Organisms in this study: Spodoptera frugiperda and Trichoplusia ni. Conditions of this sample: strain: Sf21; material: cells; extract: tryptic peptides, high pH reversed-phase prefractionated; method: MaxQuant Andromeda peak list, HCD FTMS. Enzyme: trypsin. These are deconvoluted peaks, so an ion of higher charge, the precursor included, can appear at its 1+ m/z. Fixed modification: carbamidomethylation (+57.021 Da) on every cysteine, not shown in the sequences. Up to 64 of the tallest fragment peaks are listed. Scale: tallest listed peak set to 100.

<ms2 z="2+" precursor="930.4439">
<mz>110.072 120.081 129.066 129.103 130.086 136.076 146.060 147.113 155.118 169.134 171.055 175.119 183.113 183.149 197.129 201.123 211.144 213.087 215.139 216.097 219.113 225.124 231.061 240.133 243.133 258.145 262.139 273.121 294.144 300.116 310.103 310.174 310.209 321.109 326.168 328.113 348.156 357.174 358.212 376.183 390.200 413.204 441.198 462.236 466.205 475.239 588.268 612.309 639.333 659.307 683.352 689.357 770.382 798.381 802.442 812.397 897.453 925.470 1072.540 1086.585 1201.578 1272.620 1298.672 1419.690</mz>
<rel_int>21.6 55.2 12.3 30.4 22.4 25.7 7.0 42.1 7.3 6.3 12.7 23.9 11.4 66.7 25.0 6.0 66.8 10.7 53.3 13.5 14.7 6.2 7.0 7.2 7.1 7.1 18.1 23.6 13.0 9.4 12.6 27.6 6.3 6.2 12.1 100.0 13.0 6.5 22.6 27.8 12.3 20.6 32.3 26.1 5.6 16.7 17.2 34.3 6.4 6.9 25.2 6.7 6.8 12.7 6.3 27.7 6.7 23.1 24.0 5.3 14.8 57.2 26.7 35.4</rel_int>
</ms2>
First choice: DDPLFAEFIEAHVNDK
P(correct): 99%
Mods: none
Calculated mass: 1858.8737 Da
Intensity explained: 72%
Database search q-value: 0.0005
Identified fragments: 110.072 [immonium H]; 120.081 [immonium F]; 129.103 [y1-H2O]; 130.086 [y1-NH3]; 147.113 [y1]; 183.149 [internal PL-CO]; 211.144 [internal PL]; 213.087 [internal DP]; 215.139 [internal IE-CO]; 219.113 [internal FA]; 225.124 [internal IE-H2O]; 231.061 [b2]; 243.133 [internal IE]; 262.139 [y2]; 300.116 [a3]; 310.103 [b3-H2O]; 326.168 [internal DPL]; 328.113 [b3]; 348.156 [internal FAE]; 358.212 [internal PLF]; 376.183 [y3]; 390.200 [internal EFI]; 413.204 [a4]; 441.198 [b4]; 466.205 [internal HVND]; 588.268 [b5]; 612.309 [y5]; 659.307 [b6]; 683.352 [y6]; 812.397 [y7]; 925.470 [y8]; 1072.540 [y9]; 1201.578 [y10]; 1272.620 [y11]; 1419.690 [y12]